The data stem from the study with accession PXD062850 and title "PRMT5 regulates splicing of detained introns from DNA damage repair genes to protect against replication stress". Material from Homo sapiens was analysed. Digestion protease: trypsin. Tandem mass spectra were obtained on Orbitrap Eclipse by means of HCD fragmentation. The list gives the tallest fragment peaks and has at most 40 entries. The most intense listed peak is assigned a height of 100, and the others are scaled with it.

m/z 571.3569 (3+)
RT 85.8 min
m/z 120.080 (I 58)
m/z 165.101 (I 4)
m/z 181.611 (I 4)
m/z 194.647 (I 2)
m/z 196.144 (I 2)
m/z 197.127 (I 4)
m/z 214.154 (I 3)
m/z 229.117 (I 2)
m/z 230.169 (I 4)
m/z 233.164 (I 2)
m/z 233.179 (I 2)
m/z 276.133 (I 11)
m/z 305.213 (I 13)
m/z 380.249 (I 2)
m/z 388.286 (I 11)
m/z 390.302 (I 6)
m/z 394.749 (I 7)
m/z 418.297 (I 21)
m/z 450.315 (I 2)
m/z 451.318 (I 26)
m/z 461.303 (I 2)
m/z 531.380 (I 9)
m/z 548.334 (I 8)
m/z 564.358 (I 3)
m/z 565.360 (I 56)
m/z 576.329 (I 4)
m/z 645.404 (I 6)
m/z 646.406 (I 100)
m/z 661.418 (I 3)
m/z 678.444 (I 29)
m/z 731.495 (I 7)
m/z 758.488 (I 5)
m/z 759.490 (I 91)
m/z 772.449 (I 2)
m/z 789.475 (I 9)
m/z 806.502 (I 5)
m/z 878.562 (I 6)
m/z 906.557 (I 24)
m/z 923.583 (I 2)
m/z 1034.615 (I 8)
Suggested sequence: [+304.2071]-ILDLFQLNK[+304.2071] (99%)
Modifications: a TMTpro tag on the N-terminus and a TMTpro tag on K9
Chemical formula: C68[13C]14H136N14[15N]4O20
Mass error: -2.4 ppm
Backbone bonds with an ion: 8 of 8
Taxon: Homo sapiens
Residues whose order the peaks leave open: none
Annotated peaks:
m/z 120.080 (I 58) immonium F
m/z 165.101 (I 4) none
m/z 181.611 (I 4) none
m/z 194.647 (I 2) none
m/z 196.144 (I 2) none
m/z 197.127 (I 4) none
m/z 214.154 (I 3) none
m/z 229.117 (I 2) int(LD)
m/z 230.169 (I 4) none
m/z 233.164 (I 2) none
m/z 233.179 (I 2) none
m/z 276.133 (I 11) int(FQ)
m/z 305.213 (I 13) whole tag
m/z 380.249 (I 2) none
m/z 388.286 (I 11) none
m/z 390.302 (I 6) a1
m/z 394.749 (I 7) none
m/z 418.297 (I 21) b1
m/z 450.315 (I 2) none
m/z 451.318 (I 26) y1
m/z 461.303 (I 2) none
m/z 531.380 (I 9) b2
m/z 548.334 (I 8) y2-NH3
m/z 564.358 (I 3) none
m/z 565.360 (I 56) y2
m/z 576.329 (I 4) none
m/z 645.404 (I 6) none
m/z 646.406 (I 100) b3
m/z 661.418 (I 3) y3-NH3
m/z 678.444 (I 29) y3
m/z 731.495 (I 7) a4
m/z 758.488 (I 5) none
m/z 759.490 (I 91) b4
m/z 772.449 (I 2) none
m/z 789.475 (I 9) y4-NH3
m/z 806.502 (I 5) y4
m/z 878.562 (I 6) a5
m/z 906.557 (I 24) b5
m/z 923.583 (I 2) none
m/z 1034.615 (I 8) b6